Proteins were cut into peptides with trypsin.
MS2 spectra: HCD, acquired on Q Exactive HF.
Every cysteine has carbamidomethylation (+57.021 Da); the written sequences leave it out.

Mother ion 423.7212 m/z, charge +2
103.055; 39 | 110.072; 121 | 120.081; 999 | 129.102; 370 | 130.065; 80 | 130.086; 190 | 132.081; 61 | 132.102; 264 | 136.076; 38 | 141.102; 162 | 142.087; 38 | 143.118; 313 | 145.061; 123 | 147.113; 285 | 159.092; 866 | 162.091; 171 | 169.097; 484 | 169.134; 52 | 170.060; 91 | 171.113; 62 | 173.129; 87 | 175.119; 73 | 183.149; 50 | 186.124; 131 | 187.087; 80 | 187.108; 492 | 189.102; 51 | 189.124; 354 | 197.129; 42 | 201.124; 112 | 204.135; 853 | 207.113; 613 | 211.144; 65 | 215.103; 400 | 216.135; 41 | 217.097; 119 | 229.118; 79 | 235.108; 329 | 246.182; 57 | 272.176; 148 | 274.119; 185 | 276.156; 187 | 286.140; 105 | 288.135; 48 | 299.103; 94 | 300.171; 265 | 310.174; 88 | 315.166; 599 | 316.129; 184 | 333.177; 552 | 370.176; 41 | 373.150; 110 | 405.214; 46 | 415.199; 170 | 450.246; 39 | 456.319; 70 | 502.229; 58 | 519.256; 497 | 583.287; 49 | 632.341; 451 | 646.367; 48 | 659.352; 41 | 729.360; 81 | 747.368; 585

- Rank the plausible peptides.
  VDLWEGK - very high, 99%

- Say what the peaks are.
  159.092: W immonium, 204.135: y(2), 315.166: y(3)-H2O, 747.368: y(6), 333.177: y(3), 519.256: y(4), 187.108: a(2), 632.341: y(5), 215.103: b(2), 129.102: y(1)-H2O, 147.113: y(1), 300.171: LW internal, 130.086: y(1)-NH3, 316.129: WE internal, 415.199: DLW internal, 272.176: LW-CO internal, 186.124: y(2)-H2O, 201.124: DL-CO internal, 373.150: WEG internal, 310.174: b(3)-H2O, 729.360: y(6)-H2O, 229.118: DL internal, 502.229: y(4)-NH3, 288.135: WE-CO internal

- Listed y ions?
  y1, y2, y3, y4, y5 and y6.

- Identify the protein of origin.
  Transgelin-2 (TAGLN2, P37802), residues 114 to 120 (other genes whose proteins hold it: 1).

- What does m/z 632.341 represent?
  m/z 632.341 is labelled y(5), which refers to the last 5 residues (LWEGK), charge 1+.

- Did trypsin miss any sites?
  None present.